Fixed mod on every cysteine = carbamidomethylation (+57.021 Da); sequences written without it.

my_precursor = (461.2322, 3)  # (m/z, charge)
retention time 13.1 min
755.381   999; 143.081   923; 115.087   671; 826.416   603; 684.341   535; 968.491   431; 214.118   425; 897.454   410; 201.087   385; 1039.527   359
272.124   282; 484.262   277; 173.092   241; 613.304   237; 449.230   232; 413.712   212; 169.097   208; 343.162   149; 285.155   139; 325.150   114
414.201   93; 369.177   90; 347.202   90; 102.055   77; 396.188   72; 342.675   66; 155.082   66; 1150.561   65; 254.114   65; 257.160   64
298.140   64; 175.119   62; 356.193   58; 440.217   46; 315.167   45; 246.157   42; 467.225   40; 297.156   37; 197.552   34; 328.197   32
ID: AAAEAAAAAAEHTAR (99%)
Chemical formula: C56H92N20O21
Error: +0.1 ppm
Backbone bonds with an ion: 13 of 14
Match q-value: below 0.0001
Species: Sordaria macrospora
Neutral mass: 1380.675 Da
Order taken from the database: none
Ion assignments: {"imm. E": 102.055, "a2": 115.087, "b2": 143.081, "TA-H2O internal": 155.082, "TA internal": 173.092, "y1": 175.119, "AE internal": 201.087, "b3": 214.118, "y2": 246.157, "AAE-H2O internal": 254.114, "AAE internal": 272.124, "AAAA internal": 285.155, "a4": 315.167, "b4-H2O": 325.150, "y6++": 342.675, "b4": 343.162, "y3": 347.202, "b5-H2O": 396.188, "y8++": 413.712, "b5": 414.201, "y9++": 449.230, "b6-H2O": 467.225, "y4": 484.262, "y5": 613.304, "y6": 684.341, "y7": 755.381, "y8": 826.416, "y9": 897.454, "y10": 968.491, "y11": 1039.527, "y12-H2O": 1150.561}

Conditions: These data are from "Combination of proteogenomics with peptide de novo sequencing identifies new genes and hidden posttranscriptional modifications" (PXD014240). Species of origin: Sordaria macrospora. The sample: strain: R19027 (wild type); genotype: wild type; genome: PRJNA391581; material: mycelium; time: 7 days; medium: BMM liquid medium; method: trypsin digestion, pH 8. Proteins were proteolysed with trypsin.